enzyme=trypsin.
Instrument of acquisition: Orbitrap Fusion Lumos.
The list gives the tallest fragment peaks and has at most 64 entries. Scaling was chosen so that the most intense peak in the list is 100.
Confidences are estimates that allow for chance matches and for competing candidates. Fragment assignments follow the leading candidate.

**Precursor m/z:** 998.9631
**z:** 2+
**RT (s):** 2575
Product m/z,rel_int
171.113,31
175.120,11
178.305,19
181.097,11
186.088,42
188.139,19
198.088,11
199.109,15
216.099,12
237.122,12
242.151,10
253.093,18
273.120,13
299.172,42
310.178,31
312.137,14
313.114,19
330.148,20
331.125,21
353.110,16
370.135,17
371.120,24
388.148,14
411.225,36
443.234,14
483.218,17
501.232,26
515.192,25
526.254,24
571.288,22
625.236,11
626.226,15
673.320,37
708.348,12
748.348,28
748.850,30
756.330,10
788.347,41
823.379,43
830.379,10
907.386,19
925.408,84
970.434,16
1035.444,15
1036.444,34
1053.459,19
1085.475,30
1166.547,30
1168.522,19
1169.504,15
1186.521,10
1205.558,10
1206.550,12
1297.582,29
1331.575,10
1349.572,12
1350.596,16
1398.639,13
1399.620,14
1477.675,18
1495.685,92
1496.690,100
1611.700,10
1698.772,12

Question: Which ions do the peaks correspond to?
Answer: [(310.178, "y2 +YK"), (411.225, "y3 +T"), (526.254, "y4 +D"), (673.320, "y5 +F"), (788.347, "y6 +D"), (925.408, "y7 +H"), (1399.620, "y11"), (1496.690, "y12 +P"), (748.850, "y12++"), (1611.700, "y13 +D"), (171.113, "b2 +LG"), (299.172, "b3 +Q"), (501.232, "b5 +SD"), (830.379, "b8 +PTM"), (907.386, "y7-H2O"), (1036.444, "y8-H2O"), (483.218, "b5-H2O"), (273.120, "internal GQS"), (312.137, "internal PTM-H2O"), (313.114, "internal QSD-H2O"), (330.148, "internal PTM"), (331.125, "internal QSD"), (388.148, "internal GQSD"), (443.234, "internal PTML"), (515.192, "internal HDFD")]

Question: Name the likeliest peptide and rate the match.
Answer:
* LGQSDPTMLEHDFDTYK [90%]

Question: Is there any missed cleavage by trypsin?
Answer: No missed sites.

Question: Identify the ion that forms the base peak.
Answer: The annotation at m/z 1496.690 is y12, which stands for the last 12 residues (PTMLEHDFDTYK), charge 1+.